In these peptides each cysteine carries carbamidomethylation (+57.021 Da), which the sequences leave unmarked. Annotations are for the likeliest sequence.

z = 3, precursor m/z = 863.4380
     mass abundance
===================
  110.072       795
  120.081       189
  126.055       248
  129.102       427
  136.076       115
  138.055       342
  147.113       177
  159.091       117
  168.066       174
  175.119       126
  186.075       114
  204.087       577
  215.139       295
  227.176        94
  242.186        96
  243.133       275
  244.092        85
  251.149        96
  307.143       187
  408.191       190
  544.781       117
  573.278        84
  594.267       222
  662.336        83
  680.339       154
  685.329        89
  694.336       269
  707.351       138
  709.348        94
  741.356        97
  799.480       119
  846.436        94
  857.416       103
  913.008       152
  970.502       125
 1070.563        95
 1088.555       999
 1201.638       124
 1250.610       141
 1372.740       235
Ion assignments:
  110.072 imm H
  120.081 imm F
  129.102 y1-18
  147.113 y1
  159.091 imm W
  215.139 a2
  227.176 internal-II
  242.186 internal-IK
  243.133 b2
  251.149 internal-HL
  307.143 y2
  408.191 y3
  544.781 y9^2
  594.267 y4
  685.329 b12-18^2
  694.336 b12^2
  707.351 y5
  1088.555 y9
  1201.638 y10
  1250.610 b11
Peptide call: EIIKEM[Oxidation]NSAFAHLPQGVLWTCK
Probability: 90%
Modified residues: oxidation on M6
Elemental formula: C116H182N30O33S2
Theoretical neutral mass: 2587.2927 Da
Precursor mass error: -0.2 ppm
Backbone bonds with an ion: 9 of 21
Precursor neutral mass: 2587.292 Da

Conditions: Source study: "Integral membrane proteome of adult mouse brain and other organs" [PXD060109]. Sample: Mus musculus. Membrane preparations extracted with 100 mM Na2CO3 pH 11, pellets solubilized in ComplexioLyte91, short SDS-PAGE, in-gel tryptic digestion; nanoLC C18 reversed-phase, LTQ Orbitrap XL (also Q Exactive HF-X), label-free quantification. Recorded for this sample: genotype: wild type; material: kidney; extract: integral membrane fraction (carbonate-extracted); time: adult. The enzyme used for digestion was trypsin.